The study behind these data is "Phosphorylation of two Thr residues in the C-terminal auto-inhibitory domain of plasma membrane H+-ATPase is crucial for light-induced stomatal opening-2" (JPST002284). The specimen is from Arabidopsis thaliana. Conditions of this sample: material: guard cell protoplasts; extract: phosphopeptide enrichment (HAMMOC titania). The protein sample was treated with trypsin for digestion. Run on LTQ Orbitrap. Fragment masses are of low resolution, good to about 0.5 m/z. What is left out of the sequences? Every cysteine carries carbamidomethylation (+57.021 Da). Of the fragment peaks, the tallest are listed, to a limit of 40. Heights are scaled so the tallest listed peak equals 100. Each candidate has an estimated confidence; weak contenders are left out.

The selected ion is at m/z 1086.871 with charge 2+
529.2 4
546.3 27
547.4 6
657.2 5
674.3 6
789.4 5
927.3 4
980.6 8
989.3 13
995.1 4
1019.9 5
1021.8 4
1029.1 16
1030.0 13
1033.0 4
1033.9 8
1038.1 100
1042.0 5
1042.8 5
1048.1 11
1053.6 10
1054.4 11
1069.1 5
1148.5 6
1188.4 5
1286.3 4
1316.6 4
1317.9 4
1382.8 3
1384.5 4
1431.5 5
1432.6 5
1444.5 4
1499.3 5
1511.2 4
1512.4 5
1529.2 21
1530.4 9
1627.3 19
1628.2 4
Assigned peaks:
y5 546.3
y6 +Q 674.3
y7 +D 789.4
y10 +DDE 1148.5
y12 +S(ph)E 1444.5
y16^2 995.1
b11 1384.5
b12 +D 1499.3
b13 +Q 1627.3
y5-NH3 529.2
y6-NH3 657.2
b8-H3PO4 927.3
b11-H3PO4 1286.3
parent-H3PO4^2 1038.1
y5 isotope 547.4
b13 isotope 1628.2
Sequence: AIFS(ph)DDS(ph)EDDEDQPMNGK
Match probability: 90%
Modified residues: phosphorylation on S4 and phosphorylation on S7
Molecular formula: C81H123N21O43P2S
Intensity explained: 53%
Backbone bonds with an ion: 6 of 17
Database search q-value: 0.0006
Residues whose order the peaks leave open: A1-I2, F3-D6, S7-E8, D9-E11, P14-K18